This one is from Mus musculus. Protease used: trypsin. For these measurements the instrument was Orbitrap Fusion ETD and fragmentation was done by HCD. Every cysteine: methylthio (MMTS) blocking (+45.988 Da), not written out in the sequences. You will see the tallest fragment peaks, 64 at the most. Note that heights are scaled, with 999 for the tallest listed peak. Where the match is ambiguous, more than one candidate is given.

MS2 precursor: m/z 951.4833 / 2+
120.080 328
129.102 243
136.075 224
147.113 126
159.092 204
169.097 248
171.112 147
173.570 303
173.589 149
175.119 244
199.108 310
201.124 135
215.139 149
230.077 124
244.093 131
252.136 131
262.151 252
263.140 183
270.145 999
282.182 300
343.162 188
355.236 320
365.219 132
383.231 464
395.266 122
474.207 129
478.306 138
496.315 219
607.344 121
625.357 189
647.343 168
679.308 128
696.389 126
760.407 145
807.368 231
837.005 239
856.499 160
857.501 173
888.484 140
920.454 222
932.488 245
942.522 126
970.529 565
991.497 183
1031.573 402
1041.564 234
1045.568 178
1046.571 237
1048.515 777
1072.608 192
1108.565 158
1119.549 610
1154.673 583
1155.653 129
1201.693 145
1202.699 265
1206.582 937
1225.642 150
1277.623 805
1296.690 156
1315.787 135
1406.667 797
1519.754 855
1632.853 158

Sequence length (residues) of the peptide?
It contains 19 residues.

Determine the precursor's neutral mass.
First m/z − 1.00728, then × 2: 1900.952 Da.

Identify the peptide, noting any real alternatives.
1) TPAILEASAGAIQNLCAGR - 0.99

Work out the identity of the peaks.
169.097 -> internal PA; 171.112 -> a(2); 175.119 -> y(1); 199.108 -> b(2); 252.136 -> b(3)-H2O; 270.145 -> b(3); 282.182 -> internal PAI; 355.236 -> a(4); 365.219 -> b(4)-H2O; 383.231 -> b(4); 395.266 -> internal PAIL; 478.306 -> b(5)-H2O; 496.315 -> b(5); 607.344 -> b(6)-H2O; 625.357 -> b(6); 679.308 -> y(6); 696.389 -> b(7); 807.368 -> y(7); 920.454 -> y(8); 991.497 -> y(9); 1048.515 -> y(10); 1119.549 -> y(11); 1206.582 -> y(12); 1277.623 -> y(13); 1406.667 -> y(14); 1519.754 -> y(15); 1632.853 -> y(16)

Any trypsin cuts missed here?
Zero missed sites.